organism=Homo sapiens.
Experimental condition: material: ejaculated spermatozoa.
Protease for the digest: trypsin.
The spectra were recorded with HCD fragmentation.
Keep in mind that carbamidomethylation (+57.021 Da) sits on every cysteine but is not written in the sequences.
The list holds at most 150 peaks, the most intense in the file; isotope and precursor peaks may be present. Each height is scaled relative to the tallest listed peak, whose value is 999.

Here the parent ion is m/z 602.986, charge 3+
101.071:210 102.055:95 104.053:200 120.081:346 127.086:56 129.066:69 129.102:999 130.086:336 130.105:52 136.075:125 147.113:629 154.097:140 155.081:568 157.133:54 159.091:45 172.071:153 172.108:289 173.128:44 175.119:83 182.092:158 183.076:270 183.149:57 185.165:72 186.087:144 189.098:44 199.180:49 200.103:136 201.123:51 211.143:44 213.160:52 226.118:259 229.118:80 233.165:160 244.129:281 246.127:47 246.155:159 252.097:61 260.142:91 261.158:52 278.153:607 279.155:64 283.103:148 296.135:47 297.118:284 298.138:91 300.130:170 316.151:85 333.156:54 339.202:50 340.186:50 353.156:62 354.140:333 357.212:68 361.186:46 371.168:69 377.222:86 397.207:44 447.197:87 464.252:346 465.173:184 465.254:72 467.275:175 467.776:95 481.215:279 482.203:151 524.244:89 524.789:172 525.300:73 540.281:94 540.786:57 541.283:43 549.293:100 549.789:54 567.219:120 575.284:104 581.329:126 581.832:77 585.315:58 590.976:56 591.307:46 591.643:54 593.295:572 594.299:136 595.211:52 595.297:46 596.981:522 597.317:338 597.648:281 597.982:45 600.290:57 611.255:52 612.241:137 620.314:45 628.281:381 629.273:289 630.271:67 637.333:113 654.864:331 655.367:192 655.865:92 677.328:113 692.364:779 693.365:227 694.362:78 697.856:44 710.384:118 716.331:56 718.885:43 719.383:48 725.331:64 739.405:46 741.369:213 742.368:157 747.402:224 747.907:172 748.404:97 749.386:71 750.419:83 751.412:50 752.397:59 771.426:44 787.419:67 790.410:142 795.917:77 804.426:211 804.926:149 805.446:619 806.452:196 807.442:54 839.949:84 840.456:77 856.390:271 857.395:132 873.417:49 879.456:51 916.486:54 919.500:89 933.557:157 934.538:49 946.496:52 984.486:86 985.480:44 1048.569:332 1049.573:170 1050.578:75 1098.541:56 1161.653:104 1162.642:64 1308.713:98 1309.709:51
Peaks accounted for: {"147.113": "y1 +K", "278.153": "y2 +M", "377.222": "y3 +V", "464.252": "y4 +S", "593.295": "y5 +E", "692.364": "y6 +V", "805.446": "y7 +L", "467.275": "y8++ +K", "1048.569": "y9 +D", "524.789": "y9++", "1161.653": "y10 +I", "581.329": "y10++", "1308.713": "y11 +F", "654.864": "y11++", "747.402": "y13++ +GQ", "804.426": "y14++ +N", "839.949": "y15++ +A", "200.103": "b2 +QA", "371.168": "b4 +NG", "129.102": "y1-H2O", "130.086": "y1-NH3", "260.142": "y2-H2O", "575.284": "y5-H2O", "710.384": "y12-NH3++", "795.917": "y14-NH3++", "182.092": "b2-H2O", "183.076": "b2-NH3", "296.135": "b3-H2O", "297.118": "b3-NH3", "353.156": "b4-H2O", "354.140": "b4-NH3", "481.215": "b5-H2O", "482.203": "b5-NH3", "628.281": "b6-H2O", "629.273": "b6-NH3", "741.369": "b7-H2O", "856.390": "b8-H2O", "984.486": "b9-H2O", "549.293": "b10-H2O++", "101.071": "a1", "172.108": "a2", "596.981": "precursor-H2O+++", "172.071": "internal NG", "185.165": "internal LV-CO", "186.087": "internal AN", "201.123": "internal ID-CO", "213.160": "internal LV", "229.118": "internal ID", "233.165": "internal FI-CO", "244.129": "internal DK", "261.158": "internal FI", "298.138": "internal VES-H2O", "300.130": "internal NGQ", "316.151": "internal VES", "333.156": "internal GQF", "357.212": "internal IDK", "447.197": "internal NGQF", "102.055": "imm E", "104.053": "imm M", "120.081": "imm F", "130.105": "y1-H2O 13C", "279.155": "y2 13C", "465.254": "y4 13C", "467.776": "y8++ 13C", "581.832": "y10++ 13C", "594.299": "y5 13C", "595.297": "y5 13C2", "597.317": "precursor-H2O+++ 13C", "597.648": "precursor-H2O+++ 13C2", "597.982": "precursor-H2O+++ 13C3", "630.271": "b6-NH3 13C", "655.367": "y11++ 13C", "655.865": "y11++ 13C2", "693.365": "y6 13C", "694.362": "y6 13C2", "742.368": "b7-H2O 13C", "747.907": "y13++ 13C", "748.404": "y13++ 13C2", "804.926": "y14++ 13C", "806.452": "y7 13C", "840.456": "y15++ 13C", "857.395": "b8-H2O 13C", "1049.573": "y9 13C", "1050.578": "y9 13C2", "1309.709": "y11 13C"}
Putative peptide: QANGQFIDKLVESVMK [very strong, 99%]
Modified residues: none
Chemical formula: C79H131N21O25S
Calculated mass: 1805.9346 Da
Cleavages seen: 15 of 15
Species: Homo sapiens